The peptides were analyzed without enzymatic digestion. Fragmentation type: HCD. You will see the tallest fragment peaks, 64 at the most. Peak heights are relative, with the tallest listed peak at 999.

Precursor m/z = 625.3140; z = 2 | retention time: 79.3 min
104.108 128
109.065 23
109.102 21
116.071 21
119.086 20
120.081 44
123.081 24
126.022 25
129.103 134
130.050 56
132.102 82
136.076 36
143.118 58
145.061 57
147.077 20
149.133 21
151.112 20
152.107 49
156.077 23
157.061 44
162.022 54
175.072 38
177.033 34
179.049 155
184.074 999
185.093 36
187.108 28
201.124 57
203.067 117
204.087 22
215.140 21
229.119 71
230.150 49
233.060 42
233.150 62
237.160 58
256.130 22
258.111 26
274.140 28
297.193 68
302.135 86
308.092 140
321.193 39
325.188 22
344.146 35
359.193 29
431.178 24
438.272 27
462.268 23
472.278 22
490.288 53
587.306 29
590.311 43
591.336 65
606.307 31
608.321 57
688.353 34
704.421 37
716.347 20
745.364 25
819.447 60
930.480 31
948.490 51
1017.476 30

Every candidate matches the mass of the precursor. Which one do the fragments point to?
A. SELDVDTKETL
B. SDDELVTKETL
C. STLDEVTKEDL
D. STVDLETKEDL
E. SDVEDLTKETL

Select E (SDVEDLTKETL). Matching b and y ions: 5 for A, 6 for B, 1 for C, 1 for D and 11 for E.

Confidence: 99%
Annotated peaks: 203.07 [b2], 302.14 [b3], 132.10 [y1], 591.34 [y5], 233.15 [y2], 819.45 [y7], 490.29 [y4], 948.49 [y8], 175.07 [a2], 704.42 [y6], 344.15 [DVE internal], 930.48 [y8-H2O], 1017.48 [b9], 359.19 [TKE internal], 274.14 [a3], 431.18 [b4], 472.28 [y4-H2O], 215.14 [y2-H2O]